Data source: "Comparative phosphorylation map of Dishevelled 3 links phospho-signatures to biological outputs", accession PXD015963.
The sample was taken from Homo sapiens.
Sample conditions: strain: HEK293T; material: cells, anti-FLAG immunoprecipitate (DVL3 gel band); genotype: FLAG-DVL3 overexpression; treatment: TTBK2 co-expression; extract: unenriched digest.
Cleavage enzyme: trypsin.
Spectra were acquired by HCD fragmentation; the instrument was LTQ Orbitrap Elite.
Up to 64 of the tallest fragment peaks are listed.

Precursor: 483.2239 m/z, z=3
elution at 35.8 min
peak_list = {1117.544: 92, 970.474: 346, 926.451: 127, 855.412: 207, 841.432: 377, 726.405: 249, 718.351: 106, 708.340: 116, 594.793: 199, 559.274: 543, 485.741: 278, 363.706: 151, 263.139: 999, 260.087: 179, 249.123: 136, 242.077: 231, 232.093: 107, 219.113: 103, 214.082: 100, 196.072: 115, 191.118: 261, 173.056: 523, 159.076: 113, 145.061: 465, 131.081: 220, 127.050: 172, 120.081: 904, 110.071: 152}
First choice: DGSAFEDGLRHPF
How sure: secure, 99%
Other contenders: -
Elemental formula: C64H90N18O21 | Calculated mass: 1446.6528 Da | Matched intensity: 86% | Bond coverage: 7 of 12 | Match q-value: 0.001 | Measured neutral mass: 1446.650 Da
Fragment matches:
263.139	y2
726.405	y6
363.706	y6++
841.432	y7
970.474	y8
485.741	y8++
1117.544	y9
559.274	y9++
594.793	y10++
173.056	b2
260.087	b3
242.077	b3-H2O
145.061	a2
232.093	a3
131.081	int. SA-CO
159.076	int. SA
191.118	int. AF-CO
219.113	int. AF
110.071	Imm-H
120.081	Imm-F